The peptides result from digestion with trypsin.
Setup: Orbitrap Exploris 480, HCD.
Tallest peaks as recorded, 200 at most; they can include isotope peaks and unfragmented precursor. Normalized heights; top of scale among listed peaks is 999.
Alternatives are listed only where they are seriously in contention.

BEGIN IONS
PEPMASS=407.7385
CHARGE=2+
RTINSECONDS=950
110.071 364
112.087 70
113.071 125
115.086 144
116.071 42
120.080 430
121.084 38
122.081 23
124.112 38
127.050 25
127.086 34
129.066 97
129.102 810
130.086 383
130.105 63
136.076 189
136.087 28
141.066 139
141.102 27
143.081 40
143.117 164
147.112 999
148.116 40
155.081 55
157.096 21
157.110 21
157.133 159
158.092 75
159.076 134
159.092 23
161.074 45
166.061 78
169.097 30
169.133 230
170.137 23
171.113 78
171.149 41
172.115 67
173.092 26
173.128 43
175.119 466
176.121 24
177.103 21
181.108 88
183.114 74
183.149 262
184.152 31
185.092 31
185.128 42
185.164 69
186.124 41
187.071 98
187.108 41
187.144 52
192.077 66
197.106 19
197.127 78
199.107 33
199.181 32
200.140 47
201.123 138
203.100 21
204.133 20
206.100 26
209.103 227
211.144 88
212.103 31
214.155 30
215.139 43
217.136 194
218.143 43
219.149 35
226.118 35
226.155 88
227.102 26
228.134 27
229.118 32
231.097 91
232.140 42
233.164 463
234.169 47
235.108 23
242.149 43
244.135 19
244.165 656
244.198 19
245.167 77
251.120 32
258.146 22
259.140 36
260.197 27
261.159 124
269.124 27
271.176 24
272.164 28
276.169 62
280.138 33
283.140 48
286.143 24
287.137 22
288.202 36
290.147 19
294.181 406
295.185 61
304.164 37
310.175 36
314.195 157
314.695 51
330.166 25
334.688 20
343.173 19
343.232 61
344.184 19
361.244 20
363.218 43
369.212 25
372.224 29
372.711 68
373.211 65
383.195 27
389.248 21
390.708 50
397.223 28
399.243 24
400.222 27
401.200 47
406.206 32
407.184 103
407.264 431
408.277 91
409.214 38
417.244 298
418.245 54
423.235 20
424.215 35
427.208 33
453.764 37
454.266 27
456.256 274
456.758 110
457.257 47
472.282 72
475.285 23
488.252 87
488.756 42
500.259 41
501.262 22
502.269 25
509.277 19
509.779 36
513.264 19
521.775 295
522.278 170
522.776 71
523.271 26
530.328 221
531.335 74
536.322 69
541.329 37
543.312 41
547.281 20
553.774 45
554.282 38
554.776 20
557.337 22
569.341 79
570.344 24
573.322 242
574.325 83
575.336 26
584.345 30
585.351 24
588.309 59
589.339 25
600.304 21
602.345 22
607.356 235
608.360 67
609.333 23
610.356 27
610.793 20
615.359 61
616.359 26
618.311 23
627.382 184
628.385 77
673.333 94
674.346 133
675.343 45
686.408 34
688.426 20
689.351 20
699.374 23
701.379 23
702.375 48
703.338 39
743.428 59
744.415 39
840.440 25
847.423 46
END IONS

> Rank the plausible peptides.
AGITEVPK
ID confidence: confident

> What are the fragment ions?
147.112 y1, 244.165 y2, 343.232 y3, 573.322 y5, 686.408 y6, 743.428 y7, 129.066 b2, 242.149 b3, 129.102 y1-H2O, 130.086 y1-NH3, 226.155 y2-H2O, 454.266 y4-H2O, 214.155 a3, 330.166 int TEV, 344.184 int ITE, 401.200 int GITE, 130.105 y1-H2O isotope, 148.116 y1 isotope, 245.167 y2 isotope, 574.325 y5 isotope

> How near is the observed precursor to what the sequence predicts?
From the calculated m/z, 407.7371, an error of +3.5 ppm follows.

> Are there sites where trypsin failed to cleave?
Count: 0.